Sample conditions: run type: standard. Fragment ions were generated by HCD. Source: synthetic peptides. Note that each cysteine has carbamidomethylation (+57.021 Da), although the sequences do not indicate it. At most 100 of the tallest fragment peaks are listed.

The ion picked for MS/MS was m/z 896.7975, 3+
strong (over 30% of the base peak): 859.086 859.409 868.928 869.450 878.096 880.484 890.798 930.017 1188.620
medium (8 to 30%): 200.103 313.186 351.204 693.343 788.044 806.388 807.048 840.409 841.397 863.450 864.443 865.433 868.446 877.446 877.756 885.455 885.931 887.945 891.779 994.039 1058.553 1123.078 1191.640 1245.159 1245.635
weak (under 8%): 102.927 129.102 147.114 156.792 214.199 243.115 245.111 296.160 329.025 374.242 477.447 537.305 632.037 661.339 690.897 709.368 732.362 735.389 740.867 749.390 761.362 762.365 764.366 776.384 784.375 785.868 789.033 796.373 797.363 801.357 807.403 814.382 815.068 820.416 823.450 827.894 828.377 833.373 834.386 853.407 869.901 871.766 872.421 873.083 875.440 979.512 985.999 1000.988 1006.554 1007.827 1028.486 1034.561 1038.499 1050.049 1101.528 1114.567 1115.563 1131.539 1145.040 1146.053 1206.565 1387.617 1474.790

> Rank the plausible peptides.
1) QALMEEQVNGRLQGQLNEIYNLK | 98%

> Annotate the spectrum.
890.80 [precursor-H2O+++], 880.48 [y15++], 1188.62 [y20++], 930.02 [y16++], 1123.08 [y19++], 1245.16 [y21++], 1058.55 [y18++], 313.19 [b3], 994.04 [y17++], 200.10 [b2], 1191.64 [y10], 296.16 [b3-NH3], 1206.57 [b21-NH3++], 1006.55 [y8], 374.24 [y3], 1114.57 [y19-NH3++], 129.10 [y1-H2O], 823.45 [y14++], 537.31 [y4], 1050.05 [y18-NH3++], 749.39 [b13++], 740.87 [b13-NH3++], 147.11 [y1]

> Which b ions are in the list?
b2, b3 and b13.